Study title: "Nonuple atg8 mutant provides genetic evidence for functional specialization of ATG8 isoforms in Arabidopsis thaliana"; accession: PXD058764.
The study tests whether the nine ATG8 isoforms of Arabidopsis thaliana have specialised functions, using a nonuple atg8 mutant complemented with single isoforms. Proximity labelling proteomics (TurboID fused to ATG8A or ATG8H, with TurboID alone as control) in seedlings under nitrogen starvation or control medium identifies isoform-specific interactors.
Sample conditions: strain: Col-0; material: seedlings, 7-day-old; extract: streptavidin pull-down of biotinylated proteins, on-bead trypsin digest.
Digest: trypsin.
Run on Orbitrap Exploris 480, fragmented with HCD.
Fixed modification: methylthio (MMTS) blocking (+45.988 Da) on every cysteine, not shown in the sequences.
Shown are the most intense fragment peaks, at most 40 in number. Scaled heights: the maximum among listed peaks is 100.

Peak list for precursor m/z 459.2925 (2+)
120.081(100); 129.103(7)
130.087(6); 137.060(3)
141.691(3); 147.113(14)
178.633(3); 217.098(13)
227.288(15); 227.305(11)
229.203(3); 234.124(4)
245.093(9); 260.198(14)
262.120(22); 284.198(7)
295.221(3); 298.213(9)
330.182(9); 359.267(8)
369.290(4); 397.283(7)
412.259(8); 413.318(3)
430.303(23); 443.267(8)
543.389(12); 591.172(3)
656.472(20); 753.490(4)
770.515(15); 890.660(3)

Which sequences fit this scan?
FNLLAVIK [0.99]

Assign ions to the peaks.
[(120.081, "imm. F"), (129.103, "y1-H2O"), (130.087, "y1-NH3"), (147.113, "y1"), (234.124, "a2"), (245.093, "b2-NH3"), (260.198, "y2"), (262.120, "b2"), (284.198, "internal LAV"), (298.213, "internal LLA"), (359.267, "y3"), (397.283, "internal LLAV"), (412.259, "internal NLLA"), (430.303, "y4"), (543.389, "y5"), (656.472, "y6"), (753.490, "y7-NH3"), (770.515, "y7")]

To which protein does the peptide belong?
Ubiquitin carboxyl-terminal hydrolase 2 (UCH2, O04482), residues 215 to 222.

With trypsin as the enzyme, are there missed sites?
None present.

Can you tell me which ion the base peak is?
The peak at m/z 120.081 comes from imm. F, that is, the immonium ion of phenylalanine.